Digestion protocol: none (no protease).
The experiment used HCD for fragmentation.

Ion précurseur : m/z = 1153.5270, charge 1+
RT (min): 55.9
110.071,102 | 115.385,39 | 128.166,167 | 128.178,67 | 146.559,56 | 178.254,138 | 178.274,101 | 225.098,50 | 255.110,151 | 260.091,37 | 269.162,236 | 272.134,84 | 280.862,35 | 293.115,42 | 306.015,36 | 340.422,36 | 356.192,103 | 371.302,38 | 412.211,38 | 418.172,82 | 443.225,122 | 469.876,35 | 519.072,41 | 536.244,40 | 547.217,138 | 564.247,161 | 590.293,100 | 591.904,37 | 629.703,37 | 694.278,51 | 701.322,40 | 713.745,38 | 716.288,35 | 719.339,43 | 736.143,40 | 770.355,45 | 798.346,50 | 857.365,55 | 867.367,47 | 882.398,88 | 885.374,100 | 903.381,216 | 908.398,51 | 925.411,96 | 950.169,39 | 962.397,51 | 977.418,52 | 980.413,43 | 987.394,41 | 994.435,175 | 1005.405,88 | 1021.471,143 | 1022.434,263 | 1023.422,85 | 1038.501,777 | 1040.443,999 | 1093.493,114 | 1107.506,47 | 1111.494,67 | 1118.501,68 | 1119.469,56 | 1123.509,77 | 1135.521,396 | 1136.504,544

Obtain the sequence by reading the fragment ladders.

For precursor m/z 1153.5270 and charge 1+: neutral mass 1152.520 Da.

y fragments, read from the C-terminus, starting with one water and one proton (19.018):
y2 269.162: +250.144 = possibly H + L/I (order not shown)
y3 356.192: +87.030 = S
y4 443.225: +87.033 = S
y5 590.293: +147.068 = F
y6 719.339: +129.046 = E
y7 882.398: +163.059 = Y
y8 1038.501: +156.103 = R
Between the last y ion and the whole peptide (MH+): 115.03 = D

Series: b; read from: N-terminus; start: a proton (1.007):
b2 272.134: +271.127 = possibly D + R (order not shown)
b4 564.247: +292.113 = possibly E + Y (order not shown)
b6 798.346: +234.099 = possibly A + Y, or F + S, or H + P (order not shown)
b7 885.374: +87.028 = S
b8 1022.434: +137.060 = H
From the end of the b ladder to the whole peptide (MH+, less water): 113.08 = L/I

The peptide DRYEFSSHI is the match, with a theoretical mass of 1152.520 Da. These steps cannot tell L from I.

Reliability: very high
Annotated peaks: [(1038.501, "y8"), (1136.504, "precursor-NH3"), (1135.521, "precursor-H2O"), (1022.434, "b8"), (269.162, "y2"), (994.435, "a8"), (564.247, "b4"), (1021.471, "y8-NH3"), (547.217, "b4-NH3"), (443.225, "y4"), (356.192, "y3"), (110.071, "immonium H"), (885.374, "b7"), (590.293, "y5"), (1005.405, "b8-NH3"), (882.398, "y7"), (272.134, "b2"), (694.278, "b5-NH3"), (798.346, "b6"), (225.098, "internal SH"), (867.367, "b7-H2O"), (719.339, "y6"), (293.115, "internal YE"), (536.244, "a4"), (701.322, "y6-H2O")]